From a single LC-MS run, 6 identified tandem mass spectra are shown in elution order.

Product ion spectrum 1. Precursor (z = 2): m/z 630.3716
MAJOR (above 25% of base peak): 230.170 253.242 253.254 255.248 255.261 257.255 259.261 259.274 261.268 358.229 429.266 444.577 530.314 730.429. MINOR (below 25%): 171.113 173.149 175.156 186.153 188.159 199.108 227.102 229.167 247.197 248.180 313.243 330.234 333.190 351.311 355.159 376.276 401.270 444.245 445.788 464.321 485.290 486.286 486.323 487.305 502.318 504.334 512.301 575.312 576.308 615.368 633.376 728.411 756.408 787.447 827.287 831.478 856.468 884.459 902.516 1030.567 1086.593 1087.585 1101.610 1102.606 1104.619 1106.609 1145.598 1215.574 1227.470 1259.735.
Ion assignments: [(376.276, "y(1)+"), (504.334, "y(2)+"), (633.376, "y(3)+"), (730.429, "y(4)+"), (831.478, "y(5)+"), (902.516, "y(6)+"), (358.229, "b(1)+"), (429.266, "b(2)+"), (530.314, "b(3)+"), (756.408, "b(5)+"), (884.459, "b(6)+"), (486.323, "y(2)-H2O+"), (487.305, "y(2)-NH3+"), (615.368, "y(3)-H2O+"), (512.301, "b(3)-H2O+"), (330.234, "a(1)+"), (401.270, "a(2)+"), (502.318, "a(3)+"), (728.411, "a(5)+"), (856.468, "a(6)+"), (1259.735, "precursor+"), (355.159, "int. PEQ"), (230.170, "tag ion")]
Peptide call: (tmt)-QATPEQK(tmt) (99%)
Modified residues: a TMT 6/10/11-plex tag on the N-terminus and a TMT 6/10/11-plex tag on K7
Formula: C49[13C]8H96N12[15N]2O17
Share of listed intensity explained: 36%
Backbone bonds with an ion: 6 of 6

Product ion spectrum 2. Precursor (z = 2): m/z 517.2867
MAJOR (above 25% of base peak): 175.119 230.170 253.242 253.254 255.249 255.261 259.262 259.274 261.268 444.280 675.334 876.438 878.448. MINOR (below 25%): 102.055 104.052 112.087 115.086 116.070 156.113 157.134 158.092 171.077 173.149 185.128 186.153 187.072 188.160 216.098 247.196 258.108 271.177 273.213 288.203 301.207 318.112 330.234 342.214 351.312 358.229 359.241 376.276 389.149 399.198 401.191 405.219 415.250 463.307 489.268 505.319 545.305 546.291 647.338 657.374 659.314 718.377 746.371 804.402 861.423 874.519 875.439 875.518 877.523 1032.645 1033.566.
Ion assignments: [(175.119, "y(1)+"), (288.203, "y(2)+"), (359.241, "y(3)+"), (545.305, "y(5)+"), (358.229, "b(1)+"), (489.268, "b(2)+"), (546.291, "b(3)+"), (675.334, "b(4)+"), (746.371, "b(5)+"), (158.092, "y(1)-NH3+"), (271.177, "y(2)-NH3+"), (342.214, "y(3)-NH3+"), (659.314, "y(6)-NH3+"), (330.234, "a(1)+"), (647.338, "a(4)+"), (718.377, "a(5)+"), (1033.566, "precursor+"), (102.055, "immonium E"), (104.052, "immonium M"), (112.087, "immonium R-NH3"), (230.170, "tag ion")]
Peptide call: (tmt)-QMGEALR (99%)
Modified residues: a TMT 6/10/11-plex tag on the N-terminus
Formula: C40[13C]4H77N12[15N]O13S
Share of listed intensity explained: 28%
Backbone bonds with an ion: 6 of 6

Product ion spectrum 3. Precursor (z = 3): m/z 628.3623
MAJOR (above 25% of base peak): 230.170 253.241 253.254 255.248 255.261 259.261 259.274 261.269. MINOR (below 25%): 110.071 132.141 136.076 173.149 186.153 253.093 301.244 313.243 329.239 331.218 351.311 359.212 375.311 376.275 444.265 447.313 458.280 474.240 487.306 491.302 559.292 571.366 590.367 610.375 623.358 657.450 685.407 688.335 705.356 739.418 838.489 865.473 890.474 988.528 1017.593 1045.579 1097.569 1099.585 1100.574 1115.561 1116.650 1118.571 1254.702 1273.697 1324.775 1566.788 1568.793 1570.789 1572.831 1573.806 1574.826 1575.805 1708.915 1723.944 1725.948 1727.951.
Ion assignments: [(376.275, "y(1)+"), (447.313, "y(2)+"), (610.375, "y(3)+"), (739.418, "y(4)+"), (838.489, "y(5)+"), (1324.775, "y(7)+"), (329.239, "b(1)+"), (444.265, "b(2)+"), (559.292, "b(3)+"), (688.335, "b(4)+"), (1273.697, "b(7)+"), (301.244, "a(1)+"), (136.076, "immonium Y"), (230.170, "tag ion")]
Peptide call: (tmt)-VDDEK(tmt)VEYAK(tmt) (90%)
Modified residues: a TMT 6/10/11-plex tag on the N-terminus, a TMT 6/10/11-plex tag on K5 and a TMT 6/10/11-plex tag on K10
Formula: C76[13C]12H142N15[15N]3O26
Share of listed intensity explained: 18%
Backbone bonds with an ion: 9 of 9

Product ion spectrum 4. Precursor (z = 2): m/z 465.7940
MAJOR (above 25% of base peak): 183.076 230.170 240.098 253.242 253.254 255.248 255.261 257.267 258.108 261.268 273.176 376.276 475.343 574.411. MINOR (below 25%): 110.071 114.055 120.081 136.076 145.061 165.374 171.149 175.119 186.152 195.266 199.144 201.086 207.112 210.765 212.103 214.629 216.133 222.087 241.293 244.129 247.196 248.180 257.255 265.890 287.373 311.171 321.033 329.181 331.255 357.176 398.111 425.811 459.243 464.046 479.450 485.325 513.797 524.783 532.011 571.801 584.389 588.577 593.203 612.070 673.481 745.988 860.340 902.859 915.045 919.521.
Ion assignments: [(376.276, "y(1)+"), (475.343, "y(2)+"), (574.411, "y(3)+"), (673.481, "y(4)+"), (114.055, "b(1)+"), (201.086, "b(2)+"), (258.108, "b(3)+"), (357.176, "b(4)+"), (183.076, "b(2)-H2O+"), (240.098, "b(3)-H2O+"), (329.181, "a(4)+"), (145.061, "int. SG"), (171.149, "int. VV-CO"), (199.144, "int. VV"), (244.129, "int. SGV"), (230.170, "tag ion")]
Peptide call: (ac)-ASGVVVK(tmt) (99%)
Modified residues: acetylation on the N-terminus and a TMT 6/10/11-plex tag on K7
Formula: C39[13C]4H76N9[15N]O12
Share of listed intensity explained: 55%
Backbone bonds with an ion: 6 of 6

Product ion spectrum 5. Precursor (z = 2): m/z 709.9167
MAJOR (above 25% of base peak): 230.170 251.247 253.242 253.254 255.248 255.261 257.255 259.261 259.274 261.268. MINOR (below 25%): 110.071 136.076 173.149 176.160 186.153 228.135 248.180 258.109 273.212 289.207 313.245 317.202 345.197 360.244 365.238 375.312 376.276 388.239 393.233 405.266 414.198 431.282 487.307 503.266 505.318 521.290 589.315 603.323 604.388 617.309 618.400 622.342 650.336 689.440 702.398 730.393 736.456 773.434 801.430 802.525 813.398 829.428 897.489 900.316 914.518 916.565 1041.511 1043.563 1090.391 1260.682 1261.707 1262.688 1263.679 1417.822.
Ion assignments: [(376.276, "y(1)+"), (505.318, "y(2)+"), (618.400, "y(3)+"), (689.440, "y(4)+"), (802.525, "y(5)+"), (916.565, "y(6)+"), (317.202, "b(1)+"), (388.239, "b(2)+"), (503.266, "b(3)+"), (617.309, "b(4)+"), (730.393, "b(5)+"), (801.430, "b(6)+"), (914.518, "b(7)+"), (1043.563, "b(8)+"), (487.307, "y(2)-H2O+"), (897.489, "b(7)-NH3+"), (289.207, "a(1)+"), (360.244, "a(2)+"), (589.315, "a(4)+"), (702.398, "a(5)+"), (773.434, "a(6)+"), (230.170, "tag ion")]
Peptide call: (tmt)-SADNLAIEK(tmt) (99%)
Modified residues: a TMT 6/10/11-plex tag on the N-terminus and a TMT 6/10/11-plex tag on K9
Formula: C56[13C]8H109N13[15N]2O20
Share of listed intensity explained: 25%
Backbone bonds with an ion: 8 of 8
Looks chimeric with: (tmt)-YQEYVEK(tmt) [z=2] - b(2)+ 521.290, y(3)+ 604.388, b(3)+ 650.336, b(4)+ 813.398, b(6)+ 1041.511

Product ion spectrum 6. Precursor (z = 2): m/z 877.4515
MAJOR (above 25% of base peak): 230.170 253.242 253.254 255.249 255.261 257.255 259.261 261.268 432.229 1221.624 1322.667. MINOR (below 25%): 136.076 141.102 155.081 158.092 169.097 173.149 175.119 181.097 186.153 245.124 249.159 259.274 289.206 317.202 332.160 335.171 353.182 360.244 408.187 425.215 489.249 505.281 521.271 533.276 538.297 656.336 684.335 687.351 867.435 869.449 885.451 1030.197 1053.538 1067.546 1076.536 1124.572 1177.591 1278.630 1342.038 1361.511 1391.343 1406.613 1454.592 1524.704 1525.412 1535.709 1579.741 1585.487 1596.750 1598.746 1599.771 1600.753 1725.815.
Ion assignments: [(175.119, "y(1)+"), (425.215, "y(3)+"), (538.297, "y(4)+"), (869.449, "y(7)+"), (1067.546, "y(9)+"), (1124.572, "y(10)+"), (1221.624, "y(11)+"), (1322.667, "y(12)+"), (317.202, "b(1)+"), (432.229, "b(2)+"), (533.276, "b(3)+"), (687.351, "b(5)+"), (885.451, "b(7)+"), (1053.538, "b(9)+"), (158.092, "y(1)-NH3+"), (245.124, "y(2)-NH3+"), (408.187, "y(3)-NH3+"), (521.271, "y(4)-NH3+"), (684.335, "y(5)-NH3+"), (867.435, "b(7)-H2O+"), (289.206, "a(1)+"), (505.281, "a(3)+"), (332.160, "int. PAY"), (353.182, "int. TPGP"), (136.076, "immonium Y"), (230.170, "tag ion")]
Peptide call: (tmt)-SDTPGPTPAYIYSR (99%)
Modified residues: a TMT 6/10/11-plex tag on the N-terminus
Formula: C76[13C]4H121N18[15N]O25
Share of listed intensity explained: 42%
Backbone bonds with an ion: 10 of 13

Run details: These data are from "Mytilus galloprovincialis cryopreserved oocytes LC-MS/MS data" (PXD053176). The sample was obtained from Mytilus galloprovincialis. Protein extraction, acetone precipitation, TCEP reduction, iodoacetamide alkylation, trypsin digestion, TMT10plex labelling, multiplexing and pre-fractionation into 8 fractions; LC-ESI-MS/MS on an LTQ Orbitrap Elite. The sample: material: oocytes; multiplexed conditions: seawater control, DMSO 1.5 M, ethylene glycol 1.5 M, each cryoprotectant with flash freezing or monitored slow freezing; fraction: 3. The enzyme used for digestion was trypsin. The data come from LTQ Orbitrap Elite.